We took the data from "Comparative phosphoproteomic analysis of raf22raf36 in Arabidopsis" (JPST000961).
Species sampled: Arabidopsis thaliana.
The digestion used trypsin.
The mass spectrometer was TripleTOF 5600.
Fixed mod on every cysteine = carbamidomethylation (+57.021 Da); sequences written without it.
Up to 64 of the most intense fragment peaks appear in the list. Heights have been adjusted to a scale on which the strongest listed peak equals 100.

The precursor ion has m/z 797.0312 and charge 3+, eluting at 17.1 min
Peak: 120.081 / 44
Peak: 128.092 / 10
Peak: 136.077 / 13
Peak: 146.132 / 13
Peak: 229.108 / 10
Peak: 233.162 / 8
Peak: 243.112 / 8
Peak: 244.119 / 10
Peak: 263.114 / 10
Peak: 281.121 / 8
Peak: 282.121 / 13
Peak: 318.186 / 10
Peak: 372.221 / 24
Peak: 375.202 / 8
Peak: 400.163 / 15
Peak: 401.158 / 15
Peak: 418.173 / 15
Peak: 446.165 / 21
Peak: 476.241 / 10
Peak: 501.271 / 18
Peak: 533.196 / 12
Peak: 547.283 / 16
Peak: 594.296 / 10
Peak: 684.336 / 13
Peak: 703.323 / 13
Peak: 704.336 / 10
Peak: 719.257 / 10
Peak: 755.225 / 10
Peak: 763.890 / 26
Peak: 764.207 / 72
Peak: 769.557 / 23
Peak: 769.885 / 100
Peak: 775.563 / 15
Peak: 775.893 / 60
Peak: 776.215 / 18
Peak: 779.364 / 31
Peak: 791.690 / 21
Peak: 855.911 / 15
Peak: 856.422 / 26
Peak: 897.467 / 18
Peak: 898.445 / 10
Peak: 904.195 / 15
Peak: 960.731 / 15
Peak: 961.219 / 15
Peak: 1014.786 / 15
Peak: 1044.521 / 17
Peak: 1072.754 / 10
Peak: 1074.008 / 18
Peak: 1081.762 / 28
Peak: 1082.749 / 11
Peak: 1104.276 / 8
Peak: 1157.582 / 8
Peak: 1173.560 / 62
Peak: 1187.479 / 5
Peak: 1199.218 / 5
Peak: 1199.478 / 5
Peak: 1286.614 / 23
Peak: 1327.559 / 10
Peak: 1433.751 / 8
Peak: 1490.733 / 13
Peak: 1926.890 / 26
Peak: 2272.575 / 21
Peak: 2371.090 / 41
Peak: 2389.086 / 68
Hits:
#1 QNGYSEGYGFIEFVNHATAER: high
Modified residues: none; Elemental formula: C106H149N29O35; Theoretical neutral mass: 2388.0771 Da; Precursor mass error: -2.2 ppm; Share of listed intensity explained: 38%; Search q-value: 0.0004; Precursor neutral mass: 2388.072 Da; Residues whose order the peaks leave open: Q1-N2, G3-Y4, S5-E6, G7-Y8, V14-N15, A19-R21
Peak annotations: imm(F) 120.081 | imm(Y) 136.077 | b2 243.112 | b3-H2O 282.121 | y3 375.202 | b4-NH3 446.165 | y4 476.241 | b5-NH3 533.196 | y5 547.283 | y6 684.336 | b7-NH3 719.257 | y15 2+ 855.911 | y15 2+ iso1 856.422 | y8 897.467 | y9 1044.521 | y19 2+ 1074.008 | y10 1173.560 | b11-NH3 1199.478 | y11 1286.614 | b12-H2O 1327.559 | y12 1433.751 | y13 1490.733 | y17 1926.890 | precursor 2389.086